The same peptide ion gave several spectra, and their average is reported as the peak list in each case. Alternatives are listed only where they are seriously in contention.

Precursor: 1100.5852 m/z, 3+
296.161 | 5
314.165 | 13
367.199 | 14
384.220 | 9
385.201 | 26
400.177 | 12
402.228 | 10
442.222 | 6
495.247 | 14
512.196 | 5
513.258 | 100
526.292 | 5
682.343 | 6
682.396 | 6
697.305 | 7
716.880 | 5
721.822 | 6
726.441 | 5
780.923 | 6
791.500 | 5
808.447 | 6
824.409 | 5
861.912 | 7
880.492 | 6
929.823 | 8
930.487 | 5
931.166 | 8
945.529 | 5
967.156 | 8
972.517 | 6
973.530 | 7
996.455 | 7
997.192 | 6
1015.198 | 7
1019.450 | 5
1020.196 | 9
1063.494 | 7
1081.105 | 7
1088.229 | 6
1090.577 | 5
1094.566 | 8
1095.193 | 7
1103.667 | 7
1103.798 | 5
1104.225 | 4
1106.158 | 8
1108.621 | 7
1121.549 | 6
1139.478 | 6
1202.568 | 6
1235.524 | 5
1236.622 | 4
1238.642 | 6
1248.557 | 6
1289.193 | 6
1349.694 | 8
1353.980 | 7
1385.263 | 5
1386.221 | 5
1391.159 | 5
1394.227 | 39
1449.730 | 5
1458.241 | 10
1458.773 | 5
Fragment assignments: {"945.529": "y9", "880.492": "y16 2+", "1238.642": "y24 2+", "1394.227": "y27 2+ +PDV", "1458.241": "y28 2+ +Q", "314.165": "b3 +ELA", "385.201": "b4 +A", "513.258": "b5 +Q", "824.409": "b8 +PDV", "996.455": "b10 +DG", "1121.549": "b22 2+", "1449.730": "y28-NH3 2+", "296.161": "b3-H2O", "367.199": "b4-H2O", "495.247": "b5-H2O", "1094.566": "precursor-H2O 3+", "384.220": "internal LAAQ"}
Proposed peptides: {"ELAAQPDVDGFLVGGASLKPEFIDIIN[Deamidated]AATVK": "90%"}
Modifications: deamidation on N27; Elemental formula: C150H239N35O48; Calculated mass: 3298.7337 Da; Matched intensity: 49%; Cleavages seen: 8 of 31; Protein's organism: Zea mays

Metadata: The sample originates from Zea mays. The data were collected using CID fragmentation.